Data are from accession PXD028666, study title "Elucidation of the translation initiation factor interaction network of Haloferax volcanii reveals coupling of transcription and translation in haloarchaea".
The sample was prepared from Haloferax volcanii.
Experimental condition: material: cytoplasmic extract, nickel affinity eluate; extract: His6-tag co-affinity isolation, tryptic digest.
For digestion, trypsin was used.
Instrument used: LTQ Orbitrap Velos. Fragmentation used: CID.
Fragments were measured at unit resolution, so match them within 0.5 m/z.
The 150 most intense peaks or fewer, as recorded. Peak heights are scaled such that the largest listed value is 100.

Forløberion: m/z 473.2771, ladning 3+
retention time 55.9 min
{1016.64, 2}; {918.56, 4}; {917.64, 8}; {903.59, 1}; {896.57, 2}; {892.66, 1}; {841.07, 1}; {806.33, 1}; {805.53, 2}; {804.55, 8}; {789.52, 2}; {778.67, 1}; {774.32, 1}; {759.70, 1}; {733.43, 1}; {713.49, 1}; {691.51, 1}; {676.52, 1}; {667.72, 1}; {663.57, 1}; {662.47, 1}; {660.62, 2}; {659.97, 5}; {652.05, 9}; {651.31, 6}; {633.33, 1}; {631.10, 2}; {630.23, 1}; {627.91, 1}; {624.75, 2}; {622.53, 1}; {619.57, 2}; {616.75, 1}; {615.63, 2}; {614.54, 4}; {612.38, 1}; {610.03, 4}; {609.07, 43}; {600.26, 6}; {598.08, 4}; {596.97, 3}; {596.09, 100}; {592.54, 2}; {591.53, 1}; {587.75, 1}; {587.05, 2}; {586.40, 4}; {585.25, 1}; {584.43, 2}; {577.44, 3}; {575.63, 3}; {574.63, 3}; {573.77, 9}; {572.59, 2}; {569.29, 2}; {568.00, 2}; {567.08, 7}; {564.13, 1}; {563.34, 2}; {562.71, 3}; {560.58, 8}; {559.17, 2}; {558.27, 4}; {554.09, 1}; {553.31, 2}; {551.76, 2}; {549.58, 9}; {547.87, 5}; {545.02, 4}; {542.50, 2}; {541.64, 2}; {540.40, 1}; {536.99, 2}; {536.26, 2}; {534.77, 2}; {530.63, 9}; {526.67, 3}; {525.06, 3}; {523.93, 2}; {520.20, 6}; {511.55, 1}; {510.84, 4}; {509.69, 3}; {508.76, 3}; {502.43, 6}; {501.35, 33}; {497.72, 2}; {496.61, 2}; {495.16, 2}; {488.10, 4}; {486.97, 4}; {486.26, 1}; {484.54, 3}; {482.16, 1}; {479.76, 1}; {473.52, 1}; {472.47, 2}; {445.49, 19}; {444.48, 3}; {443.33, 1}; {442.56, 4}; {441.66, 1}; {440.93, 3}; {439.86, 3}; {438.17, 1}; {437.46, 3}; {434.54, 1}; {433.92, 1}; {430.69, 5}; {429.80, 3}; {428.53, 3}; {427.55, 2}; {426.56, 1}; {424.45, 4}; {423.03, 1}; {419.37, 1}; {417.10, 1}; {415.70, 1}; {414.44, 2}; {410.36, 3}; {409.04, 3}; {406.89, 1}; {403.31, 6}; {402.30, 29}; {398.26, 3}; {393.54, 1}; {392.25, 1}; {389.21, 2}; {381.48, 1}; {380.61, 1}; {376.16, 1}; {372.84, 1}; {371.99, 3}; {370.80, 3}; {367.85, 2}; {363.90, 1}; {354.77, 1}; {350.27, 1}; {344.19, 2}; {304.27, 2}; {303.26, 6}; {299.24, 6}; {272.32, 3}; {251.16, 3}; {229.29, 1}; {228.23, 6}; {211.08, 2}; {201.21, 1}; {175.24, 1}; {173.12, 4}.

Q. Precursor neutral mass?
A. Subtract 1.00728 from the m/z and multiply the result by 3: 1416.809 Da.

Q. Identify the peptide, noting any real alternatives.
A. VQAVKDYIVVQR
Chance of being right: 99%
Other candidates: none in contention

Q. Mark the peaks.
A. y2 = 303.26, y3 = 402.30, y4 = 501.35, y5 = 614.54, y8++ = 510.84, y9++ = 560.58, y10++ = 596.09, y11++ = 659.97, b2 = 228.23, b3 = 299.24, b4 = 398.26, b7 = 804.55, b8 = 917.64, b10-H2O++ = 549.58, y3 iso1 = 403.31, y4 iso1 = 502.43, b7 iso1 = 805.53, b8 iso1 = 918.56